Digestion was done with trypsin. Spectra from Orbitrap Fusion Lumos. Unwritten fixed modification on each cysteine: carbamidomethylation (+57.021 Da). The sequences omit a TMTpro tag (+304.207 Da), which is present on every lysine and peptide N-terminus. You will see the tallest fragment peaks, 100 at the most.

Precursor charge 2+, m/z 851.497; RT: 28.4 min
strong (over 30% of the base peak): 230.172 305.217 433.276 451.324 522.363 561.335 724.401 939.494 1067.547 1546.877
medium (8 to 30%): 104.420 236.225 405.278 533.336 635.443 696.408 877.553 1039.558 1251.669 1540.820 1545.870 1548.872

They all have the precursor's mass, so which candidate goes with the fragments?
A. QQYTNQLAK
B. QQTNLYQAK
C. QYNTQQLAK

A, sequence QQYTNQLAK.

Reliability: confident, 99%
Marked peaks:
305.217,tag ion
405.278,a1
433.276,b1
451.324,y1
522.363,y2
533.336,a2
561.335,b2
635.443,y3
696.408,a3
724.401,b3
877.553,y5
939.494,b5
1039.558,a6
1067.547,b6
1251.669,b8